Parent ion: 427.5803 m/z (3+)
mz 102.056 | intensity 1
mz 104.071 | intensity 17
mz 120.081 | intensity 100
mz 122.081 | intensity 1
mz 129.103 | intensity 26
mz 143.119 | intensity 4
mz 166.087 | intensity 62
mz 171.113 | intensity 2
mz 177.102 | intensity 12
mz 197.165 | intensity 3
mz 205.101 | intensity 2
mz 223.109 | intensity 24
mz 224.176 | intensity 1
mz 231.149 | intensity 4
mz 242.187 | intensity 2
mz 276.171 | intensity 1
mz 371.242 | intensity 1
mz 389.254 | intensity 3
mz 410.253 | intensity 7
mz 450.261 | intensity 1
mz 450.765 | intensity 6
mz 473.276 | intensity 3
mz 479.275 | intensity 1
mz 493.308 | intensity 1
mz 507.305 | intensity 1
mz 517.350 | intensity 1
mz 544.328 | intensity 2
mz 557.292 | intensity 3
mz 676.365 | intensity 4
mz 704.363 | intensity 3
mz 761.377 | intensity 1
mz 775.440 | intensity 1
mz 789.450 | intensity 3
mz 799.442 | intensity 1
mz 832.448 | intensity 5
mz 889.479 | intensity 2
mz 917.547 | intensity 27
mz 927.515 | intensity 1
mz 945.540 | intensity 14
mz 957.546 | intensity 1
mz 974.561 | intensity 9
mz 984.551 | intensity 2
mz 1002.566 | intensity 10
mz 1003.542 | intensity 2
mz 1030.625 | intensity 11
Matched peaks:
  166.087 y1
  223.109 y2
  242.187 b2
  389.254 b3
  517.350 b4
  775.440 b6
  832.448 b7
  945.540 b8
  473.276 b8²⁺
  224.176 b2-H2O
  371.242 b3-H2O
  917.547 a8
  143.119 int(GL-CO)
  171.113 int(GL)
  276.171 int(FK)
  102.056 immonium E
  120.081 immonium F
Potential peptides:
- KIFKEEGLLGF, secure, 99%
Formula: C62H97N13O16; Bond coverage: 8 of 10; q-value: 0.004; Protein match: Mitochondrial carrier homolog 1 (MTCH1, Q9NZJ7); Residues: 242-252; Taxon: Homo sapiens; Observed mass: 1279.719 Da; Order not shown by the fragments: K1-I2

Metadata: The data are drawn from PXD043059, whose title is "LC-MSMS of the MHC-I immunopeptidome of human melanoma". Derived from Homo sapiens. Experimental condition: extract: MHC class I immunoprecipitated peptides. Enzyme: none (no digestion step). Measurements were performed with orbitrap as the instrument.